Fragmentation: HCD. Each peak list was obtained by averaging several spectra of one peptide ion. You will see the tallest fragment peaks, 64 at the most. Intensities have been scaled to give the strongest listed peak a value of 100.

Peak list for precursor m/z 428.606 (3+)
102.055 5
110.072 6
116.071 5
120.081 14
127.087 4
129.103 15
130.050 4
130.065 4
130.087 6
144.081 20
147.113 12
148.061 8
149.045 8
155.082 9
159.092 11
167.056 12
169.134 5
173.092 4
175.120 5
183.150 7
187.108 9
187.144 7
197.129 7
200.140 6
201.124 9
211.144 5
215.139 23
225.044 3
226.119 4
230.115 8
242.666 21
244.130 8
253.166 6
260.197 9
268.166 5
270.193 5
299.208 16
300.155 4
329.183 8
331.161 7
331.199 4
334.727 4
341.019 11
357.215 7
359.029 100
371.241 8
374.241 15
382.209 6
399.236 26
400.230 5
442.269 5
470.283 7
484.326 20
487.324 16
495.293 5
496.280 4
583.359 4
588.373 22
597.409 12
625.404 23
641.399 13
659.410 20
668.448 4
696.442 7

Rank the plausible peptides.
LRELLATLNLK
ID confidence: near certain, 99%
Alternatives: nothing close

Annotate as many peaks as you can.
102.055 is imm(E); 127.087 is b2-NH3^2; 129.103 is y1-H2O; 130.087 is y1-NH3; 147.113 is y1; 253.166 is b2-NH3; 260.197 is y2; 270.193 is b2; 329.183 is internal-TLN; 357.215 is y3-NH3; 371.241 is a3; 374.241 is y3; 382.209 is b3-NH3; 399.236 is b3; 442.269 is internal-TLNL; 487.324 is y4; 495.293 is b4-NH3; 588.373 is y5; 597.409 is a5; 625.404 is b5; 641.399 is y6-H2O; 659.410 is y6; 668.448 is a6; 696.442 is b6

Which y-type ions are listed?
y1, y2, y3, y4, y5 and y6.